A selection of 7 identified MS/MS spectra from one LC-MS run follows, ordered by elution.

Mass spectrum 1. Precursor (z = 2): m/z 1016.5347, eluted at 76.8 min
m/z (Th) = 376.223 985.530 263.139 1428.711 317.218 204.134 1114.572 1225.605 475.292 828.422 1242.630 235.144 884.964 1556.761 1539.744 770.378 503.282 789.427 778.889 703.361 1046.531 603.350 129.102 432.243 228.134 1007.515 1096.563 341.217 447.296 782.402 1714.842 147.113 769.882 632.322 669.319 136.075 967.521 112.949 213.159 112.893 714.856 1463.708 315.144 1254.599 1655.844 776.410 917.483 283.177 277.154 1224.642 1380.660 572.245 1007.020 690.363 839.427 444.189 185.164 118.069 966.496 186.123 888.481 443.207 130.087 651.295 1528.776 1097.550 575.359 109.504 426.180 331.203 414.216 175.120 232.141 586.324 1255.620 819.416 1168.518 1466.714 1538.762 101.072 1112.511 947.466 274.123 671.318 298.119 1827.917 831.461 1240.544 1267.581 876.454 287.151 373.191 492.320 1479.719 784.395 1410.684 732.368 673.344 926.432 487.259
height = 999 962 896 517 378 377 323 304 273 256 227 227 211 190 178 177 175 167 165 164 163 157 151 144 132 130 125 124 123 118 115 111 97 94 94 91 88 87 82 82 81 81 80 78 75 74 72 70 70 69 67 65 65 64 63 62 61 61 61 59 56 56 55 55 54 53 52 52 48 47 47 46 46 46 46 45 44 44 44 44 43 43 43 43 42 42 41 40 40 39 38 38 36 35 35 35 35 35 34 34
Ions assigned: {"147.11": "y1 +K", "204.13": "y2 +G", "317.22": "y3 +L", "432.24": "y4 +D", "503.28": "y5 +A", "632.32": "y6 +E", "703.36": "y7 +A", "831.46": "y8 +K", "888.48": "y9 +G", "985.53": "y10 +P", "1114.57": "y11 +E", "1242.63": "y12 +Q", "1428.71": "y13 +W", "714.86": "y13^2", "1556.76": "y14 +Q", "778.89": "y14^2", "1655.84": "y15 +V", "828.42": "y15^2", "884.96": "y16^2 +L", "966.50": "y17^2 +Y", "263.14": "b2 +VY", "376.22": "b3 +L", "475.29": "b4 +V", "603.35": "b5 +Q", "789.43": "b6 +W", "917.48": "b7 +Q", "1046.53": "b8 +E", "1528.78": "b13", "1714.84": "b15 +AD", "1827.92": "b16 +L", "129.10": "y1-H2O", "130.09": "y1-NH3", "186.12": "y2-H2O", "967.52": "y10-H2O", "1096.56": "y11-H2O", "1097.55": "y11-NH3", "1225.61": "y12-NH3", "1538.76": "y14-H2O", "1539.74": "y14-NH3", "769.88": "y14-H2O^2", "770.38": "y14-NH3^2", "819.42": "y15-H2O^2", "876.45": "y16-NH3^2", "586.32": "b5-NH3", "235.14": "a2", "447.30": "a4", "1007.02": "precursor-H2O^2", "1007.52": "precursor-NH3^2", "185.16": "int(LV-CO)", "213.16": "int(LV)", "228.13": "int(VQ)", "277.15": "int(YL)", "283.18": "int(PGK)", "287.15": "int(QW-CO)", "315.14": "int(QW)", "341.22": "int(LVQ)", "414.22": "int(VQW)", "426.18": "int(WQE-H2O)", "444.19": "int(WQE)", "572.25": "int(QWQE)", "101.07": "imm. Q", "136.08": "imm. Y"}
Interpretation: VYLVQWQEPGKAEADLGK via the M+1 peak
Chance of being right: 99%
Modified residues: none; Chemical formula: C93H143N23O28; Intensity explained: 84%; Source protein: soluble epoxide hydrolase (AXG93_146s1290, A0A176W9H0); Species: Marchantia polymorpha; Observed mass: 2031.055 Da (M+1 peak)

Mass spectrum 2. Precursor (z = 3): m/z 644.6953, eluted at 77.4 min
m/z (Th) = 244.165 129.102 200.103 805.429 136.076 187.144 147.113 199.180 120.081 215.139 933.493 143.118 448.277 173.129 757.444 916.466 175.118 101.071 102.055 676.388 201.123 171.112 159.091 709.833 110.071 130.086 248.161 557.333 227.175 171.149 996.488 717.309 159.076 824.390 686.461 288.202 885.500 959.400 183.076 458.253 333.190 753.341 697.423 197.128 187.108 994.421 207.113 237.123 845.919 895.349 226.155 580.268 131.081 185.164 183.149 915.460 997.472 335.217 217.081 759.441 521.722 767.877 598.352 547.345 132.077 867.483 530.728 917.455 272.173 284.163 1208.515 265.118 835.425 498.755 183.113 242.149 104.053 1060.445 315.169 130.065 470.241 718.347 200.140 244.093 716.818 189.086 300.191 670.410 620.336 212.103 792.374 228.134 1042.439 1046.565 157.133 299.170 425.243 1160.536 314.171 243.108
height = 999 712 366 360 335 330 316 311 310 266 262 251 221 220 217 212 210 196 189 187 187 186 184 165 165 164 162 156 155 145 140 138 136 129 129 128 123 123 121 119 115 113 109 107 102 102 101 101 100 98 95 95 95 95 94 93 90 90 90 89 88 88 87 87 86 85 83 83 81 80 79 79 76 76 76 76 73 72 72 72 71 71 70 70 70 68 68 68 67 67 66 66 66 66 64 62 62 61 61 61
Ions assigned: {"147.11": "y1 +K", "248.16": "y2 +T", "448.28": "y4 +SL", "547.35": "y5 +V", "676.39": "y6 +E", "805.43": "y7 +E", "933.49": "y8 +Q", "1046.57": "y9 +L", "227.18": "b2 +LL", "598.35": "b5 +KDQ", "697.42": "b6 +V", "885.50": "b8 +ST", "129.10": "y1-H2O", "130.09": "y1-NH3", "916.47": "y8-NH3", "867.48": "b8-H2O", "199.18": "a2", "300.19": "int(VSL)", "101.07": "imm. Q", "102.06": "imm. E"}
Interpretation: LLKDQVSTLQEEVSLTK via the M+1 peak
Chance of being right: 99%
Modified residues: none; Chemical formula: C84H147N21O30; Intensity explained: 28%; Observed mass: 1931.064 Da (M+1 peak)

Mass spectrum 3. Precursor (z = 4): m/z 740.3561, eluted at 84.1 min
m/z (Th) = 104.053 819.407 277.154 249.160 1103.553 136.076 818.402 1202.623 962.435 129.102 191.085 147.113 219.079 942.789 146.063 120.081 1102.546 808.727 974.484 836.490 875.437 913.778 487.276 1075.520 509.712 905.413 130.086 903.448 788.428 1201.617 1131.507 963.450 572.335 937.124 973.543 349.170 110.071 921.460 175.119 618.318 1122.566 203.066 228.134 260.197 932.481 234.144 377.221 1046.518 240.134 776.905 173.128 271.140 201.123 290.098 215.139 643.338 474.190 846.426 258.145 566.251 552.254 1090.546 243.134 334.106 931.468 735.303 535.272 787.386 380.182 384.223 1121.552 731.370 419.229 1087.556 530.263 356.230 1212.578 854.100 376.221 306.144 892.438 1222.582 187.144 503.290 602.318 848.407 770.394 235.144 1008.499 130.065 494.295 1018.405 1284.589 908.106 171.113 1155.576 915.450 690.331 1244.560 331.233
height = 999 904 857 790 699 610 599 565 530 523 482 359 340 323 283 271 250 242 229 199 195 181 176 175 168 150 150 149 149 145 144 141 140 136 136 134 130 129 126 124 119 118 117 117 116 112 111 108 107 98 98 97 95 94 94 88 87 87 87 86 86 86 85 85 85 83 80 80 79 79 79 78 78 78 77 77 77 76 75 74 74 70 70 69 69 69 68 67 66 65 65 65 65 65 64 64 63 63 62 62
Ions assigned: {"147.11": "y1 +K", "260.20": "y2 +I", "331.23": "y3 +A", "494.30": "y4 +Y", "836.49": "y7 +TLQ", "973.54": "y8 +H", "487.28": "y8^2", "572.34": "y10^2 +GL", "1090.55": "y18^2", "770.39": "y19^3 +E", "1212.58": "y20^2 +D", "808.73": "y20^3", "846.43": "y21^3 +L", "875.44": "y22^3 +S", "913.78": "y23^3 +D", "942.79": "y24^3 +S", "219.08": "b2 +MS", "334.11": "b3 +D", "129.10": "y1-H2O", "130.09": "y1-NH3", "1008.50": "y17-NH3^2", "191.09": "a2", "290.10": "int(SDS)", "104.05": "imm. M", "110.07": "imm. H", "120.08": "imm. F", "136.08": "imm. Y"}
Interpretation: MSDSLDEFQEKEM(ox)LDGLHTLQYAIK via the M+1 peak
Chance of being right: 99%
Modified residues: oxidation on M13; Chemical formula: C128H201N31O45S2; Intensity explained: 35%; Observed mass: 2957.395 Da (M+1 peak)

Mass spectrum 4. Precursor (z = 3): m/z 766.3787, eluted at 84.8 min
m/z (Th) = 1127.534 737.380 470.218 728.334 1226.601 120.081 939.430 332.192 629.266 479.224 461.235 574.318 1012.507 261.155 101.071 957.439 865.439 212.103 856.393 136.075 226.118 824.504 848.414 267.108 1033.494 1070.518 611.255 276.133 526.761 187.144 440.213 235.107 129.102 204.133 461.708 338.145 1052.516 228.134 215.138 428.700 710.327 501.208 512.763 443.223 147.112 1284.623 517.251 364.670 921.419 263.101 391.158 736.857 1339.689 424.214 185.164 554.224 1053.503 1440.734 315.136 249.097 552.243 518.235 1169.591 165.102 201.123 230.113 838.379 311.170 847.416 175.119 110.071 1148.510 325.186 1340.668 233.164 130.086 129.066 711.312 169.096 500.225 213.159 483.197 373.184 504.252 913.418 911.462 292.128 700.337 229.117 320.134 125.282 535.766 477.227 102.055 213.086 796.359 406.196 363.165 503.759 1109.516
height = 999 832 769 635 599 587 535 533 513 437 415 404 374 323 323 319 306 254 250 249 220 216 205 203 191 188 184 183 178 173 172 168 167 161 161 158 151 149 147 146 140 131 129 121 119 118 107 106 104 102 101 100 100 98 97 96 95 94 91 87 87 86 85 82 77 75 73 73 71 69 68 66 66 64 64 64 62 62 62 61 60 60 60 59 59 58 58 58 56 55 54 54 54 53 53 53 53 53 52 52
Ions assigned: {"147.11": "y1 +K", "204.13": "y2 +G", "261.16": "y3 +G", "332.19": "y4 +A", "461.24": "y5 +E", "574.32": "y6 +L", "737.38": "y7 +Y", "865.44": "y8 +Q", "1012.51": "y9 +F", "1127.53": "y10 +D", "1226.60": "y11 +V", "1339.69": "y12 +L", "1440.73": "y13 +T", "267.11": "b2 +EH", "338.15": "b3 +A", "501.21": "b4 +Y", "629.27": "b5 +Q", "315.14": "b5^2", "728.33": "b6 +V", "364.67": "b6^2", "856.39": "b7 +Q", "428.70": "b7^2", "957.44": "b8 +T", "479.22": "b8^2", "1070.52": "b9 +L", "535.77": "b9^2", "1169.59": "b10 +V", "1284.62": "b11 +D", "129.10": "y1-H2O", "130.09": "y1-NH3", "443.22": "y5-H2O", "848.41": "y8-NH3", "424.21": "y8-H2O^2", "1109.52": "y10-H2O", "249.10": "b2-H2O", "320.13": "b3-H2O", "483.20": "b4-H2O", "611.26": "b5-H2O", "710.33": "b6-H2O", "711.31": "b6-NH3", "838.38": "b7-H2O", "939.43": "b8-H2O", "470.22": "b8-H2O^2", "1052.52": "b9-H2O", "1053.50": "b9-NH3", "526.76": "b9-H2O^2", "102.06": "a1", "700.34": "a6", "129.07": "int(AG)", "185.16": "int(LV-CO)", "187.14": "int(TL-CO)", "212.10": "int(QT-H2O)", "213.16": "int(LV)", "215.14": "int(TL)", "228.13": "int(QV)", "230.11": "int(QT)", "235.11": "int(AY)", "263.10": "int(DF)", "276.13": "int(FQ)", "292.13": "int(YQ)", "363.17": "int(AYQ)", "391.16": "int(DFQ)", "406.20": "int(YLE)", "500.23": "int(HAYQ)", "554.22": "int(DFQY)", "101.07": "imm. Q", "110.07": "imm. H", "120.08": "imm. F", "136.08": "imm. Y"}
Interpretation: EHAYQVQTLVDFQYLEAGGK via the M+1 peak
Chance of being right: 99%
Modified residues: none; Chemical formula: C104H154N26O33; Intensity explained: 84%; Observed mass: 2296.114 Da (M+1 peak)

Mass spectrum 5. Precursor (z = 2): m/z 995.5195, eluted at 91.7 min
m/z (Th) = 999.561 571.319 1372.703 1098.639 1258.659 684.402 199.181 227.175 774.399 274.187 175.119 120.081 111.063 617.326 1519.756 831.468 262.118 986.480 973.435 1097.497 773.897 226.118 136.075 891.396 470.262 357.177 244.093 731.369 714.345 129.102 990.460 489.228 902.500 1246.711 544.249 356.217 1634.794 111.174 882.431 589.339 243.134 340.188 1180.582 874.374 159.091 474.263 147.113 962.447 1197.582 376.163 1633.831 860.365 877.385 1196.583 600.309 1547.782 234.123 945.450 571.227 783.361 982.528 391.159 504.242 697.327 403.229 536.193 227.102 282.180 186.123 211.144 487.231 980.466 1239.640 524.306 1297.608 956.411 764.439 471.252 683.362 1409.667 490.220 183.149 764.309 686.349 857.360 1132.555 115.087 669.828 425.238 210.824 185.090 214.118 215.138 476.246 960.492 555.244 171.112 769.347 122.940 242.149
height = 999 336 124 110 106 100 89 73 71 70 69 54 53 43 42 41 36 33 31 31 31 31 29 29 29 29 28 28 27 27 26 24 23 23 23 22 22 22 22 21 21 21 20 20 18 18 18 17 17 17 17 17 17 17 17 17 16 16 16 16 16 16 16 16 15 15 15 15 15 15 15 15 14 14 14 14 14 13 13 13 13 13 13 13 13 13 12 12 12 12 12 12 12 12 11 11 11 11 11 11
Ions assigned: {"175.12": "y1 +R", "274.19": "y2 +V", "403.23": "y3 +E", "474.26": "y4 +A", "571.32": "y5 +P", "684.40": "y6 +L", "831.47": "y7 +F", "902.50": "y8 +A", "999.56": "y9 +P", "1098.64": "y10 +V", "1258.66": "y11 +C(cam)", "1372.70": "y12 +N", "1519.76": "y13 +F", "1633.83": "y14 +N", "227.18": "b2 +LL", "356.22": "b3 +E", "470.26": "b4 +N", "617.33": "b5 +F", "731.37": "b6 +N", "891.40": "b7 +C(cam)", "990.46": "b8 +V", "982.53": "y9-NH3", "600.31": "b5-NH3", "714.35": "b6-NH3", "874.37": "b7-NH3", "973.44": "b8-NH3", "199.18": "a2", "183.15": "int(LP-CO)", "211.14": "int(LP)", "215.14": "int(LE-CO)", "234.12": "int(NF-CO)", "243.13": "int(LE)", "244.09": "int(EN)", "262.12": "int(NF)", "282.18": "int(LPA)", "357.18": "int(LEN)", "376.16": "int(NFN)", "391.16": "int(ENF)", "504.24": "int(LENF)", "536.19": "int(NFNC(cam))", "120.08": "imm. F"}
Interpretation: LLENFNC(cam)VPAFLPAEVR via the M+1 peak
Chance of being right: 99%
Modified residues: carbamidomethylation on C7; Chemical formula: C91H141N23O25S; Intensity explained: 72%; Source protein: alpha,alpha-trehalose-phosphate synthase (UDP-forming) (AXG93_2852s1030, A0A176WKJ3); Species: Marchantia polymorpha; Observed mass: 1989.024 Da (M+1 peak)

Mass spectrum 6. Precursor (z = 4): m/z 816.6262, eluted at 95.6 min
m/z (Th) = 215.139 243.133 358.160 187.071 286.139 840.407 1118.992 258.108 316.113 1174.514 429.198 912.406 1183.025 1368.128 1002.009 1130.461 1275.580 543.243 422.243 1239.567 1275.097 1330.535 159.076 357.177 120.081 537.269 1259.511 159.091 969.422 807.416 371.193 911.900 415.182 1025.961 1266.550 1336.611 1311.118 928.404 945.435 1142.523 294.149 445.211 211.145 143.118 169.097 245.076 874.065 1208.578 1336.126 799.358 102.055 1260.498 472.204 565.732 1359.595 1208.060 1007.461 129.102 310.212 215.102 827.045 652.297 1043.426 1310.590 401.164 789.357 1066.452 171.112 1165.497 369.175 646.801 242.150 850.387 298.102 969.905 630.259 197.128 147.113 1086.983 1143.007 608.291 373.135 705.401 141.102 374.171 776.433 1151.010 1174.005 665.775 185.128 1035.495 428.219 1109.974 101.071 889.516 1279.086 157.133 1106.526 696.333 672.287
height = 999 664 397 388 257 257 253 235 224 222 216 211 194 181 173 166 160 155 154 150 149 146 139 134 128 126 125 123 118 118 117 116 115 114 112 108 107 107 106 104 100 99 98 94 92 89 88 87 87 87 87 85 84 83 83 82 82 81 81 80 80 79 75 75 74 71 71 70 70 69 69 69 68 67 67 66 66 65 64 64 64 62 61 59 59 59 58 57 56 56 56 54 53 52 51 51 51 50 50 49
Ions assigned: {"147.11": "y1 +K", "294.15": "y2 +M(ox)", "422.24": "y3 +K", "537.27": "y4 +D", "652.30": "y5 +D", "799.36": "y6 +F", "928.40": "y7 +E", "1043.43": "y8 +D", "1130.46": "y9 +S", "565.73": "y9^2", "1259.51": "y10 +E", "630.26": "y10^2", "1330.54": "y11 +A", "665.78": "y11^2", "911.90": "y15^2", "969.42": "y16^2 +D", "1025.96": "y17^2 +L", "1118.99": "y18^2 +W", "1183.03": "y19^2 +Q", "1239.57": "y20^2 +I", "1275.10": "y21^2 +A", "850.39": "y21^3", "1310.59": "y22^2 +A", "874.07": "y22^3", "1368.13": "y23^2 +D", "912.41": "y23^3", "945.44": "y24^3 +V", "1007.46": "y26^3 +DA", "243.13": "b2 +IE", "358.16": "b3 +D", "429.20": "b4 +A", "129.10": "y1-H2O", "1109.97": "y18-H2O^2", "1174.01": "y19-H2O^2", "1174.51": "y19-NH3^2", "1266.55": "y21-NH3^2", "1359.60": "y23-NH3^2", "696.33": "b7-H2O", "215.14": "a2", "143.12": "int(AV-CO)", "157.13": "int(AI-CO)", "159.08": "int(DA-CO)", "171.11": "int(AV)", "185.13": "int(AI)", "187.07": "int(DA)", "215.10": "int(VD)", "242.15": "int(IQ)", "245.08": "int(ED)", "258.11": "int(DAA)", "286.14": "int(DAV)", "298.10": "int(EDA-H2O)", "316.11": "int(EDA)", "357.18": "int(AVDA)", "371.19": "int(DAAI)", "401.16": "int(DAVD)", "415.18": "int(EDAV)", "101.07": "imm. Q", "102.06": "imm. E", "120.08": "imm. F", "159.09": "imm. W"}
Interpretation: IEDAVDAAIQWLDHNQLAESDEFDDKM(ox)K via the M+1 peak
Chance of being right: 99%
Modified residues: oxidation on M27; Chemical formula: C140H212N36O52S; Intensity explained: 72%; Source protein: Uncharacterized protein (AXG93_3506s1130, A0A176VKF2); Species: Marchantia polymorpha; Observed mass: 3262.476 Da (M+1 peak)

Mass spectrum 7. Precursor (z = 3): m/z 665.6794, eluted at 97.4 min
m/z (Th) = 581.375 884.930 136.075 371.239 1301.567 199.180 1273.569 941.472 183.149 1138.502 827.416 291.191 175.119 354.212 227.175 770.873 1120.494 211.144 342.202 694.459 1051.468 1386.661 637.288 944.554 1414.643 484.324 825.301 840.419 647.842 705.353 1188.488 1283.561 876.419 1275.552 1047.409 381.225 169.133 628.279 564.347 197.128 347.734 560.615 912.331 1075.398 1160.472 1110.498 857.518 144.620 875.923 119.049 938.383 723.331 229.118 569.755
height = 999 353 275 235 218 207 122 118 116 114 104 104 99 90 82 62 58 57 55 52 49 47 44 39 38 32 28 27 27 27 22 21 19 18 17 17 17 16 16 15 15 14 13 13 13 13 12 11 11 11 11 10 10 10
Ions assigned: {"175.12": "y1 +R", "371.24": "y3 +PV", "484.32": "y4 +I", "581.38": "y5 +P", "291.19": "y5^2", "694.46": "y6 +I", "347.73": "y6^2", "857.52": "y7 +Y", "944.55": "y8 +S", "705.35": "y12^2", "770.87": "y13^2 +M", "827.42": "y14^2 +L", "884.93": "y15^2 +D", "941.47": "y16^2 +L", "227.18": "b2 +IL", "342.20": "b3 +D", "723.33": "b6 +LMD(na)", "1051.47": "b9 +NVD", "1138.50": "b10 +S", "1301.57": "b11 +Y", "1414.64": "b12 +I", "354.21": "y3-NH3", "564.35": "y5-NH3", "875.92": "y15-H2O^2", "876.42": "y15-NH3^2", "1120.49": "b10-H2O", "1283.56": "b11-H2O", "199.18": "a2", "1273.57": "a11", "1386.66": "a12", "169.13": "int(PV-CO)", "183.15": "int(IP-CO)", "197.13": "int(PV)", "211.14": "int(IP)", "229.12": "int(LD)", "136.08": "imm. Y"}
Interpretation: ILDLMDNVDSYIPIPVR with a sodium ion in place of a proton (+21.982 Da); the site is not settled
Chance of being right: 90%
Observed mass: 1994.016 Da

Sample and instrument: The sample was prepared from Marchantia polymorpha. The sample: run type: fraction series; material: thallus with rhizoids; pooled conditions: Tak-1, Tak-2, Mpfer-1, Mpmri-1; extract: strong cation exchange fractionation; fraction: SCX fraction 8. Protein digestion was performed with trypsin. How were the spectra acquired? On Q Exactive Plus, using HCD.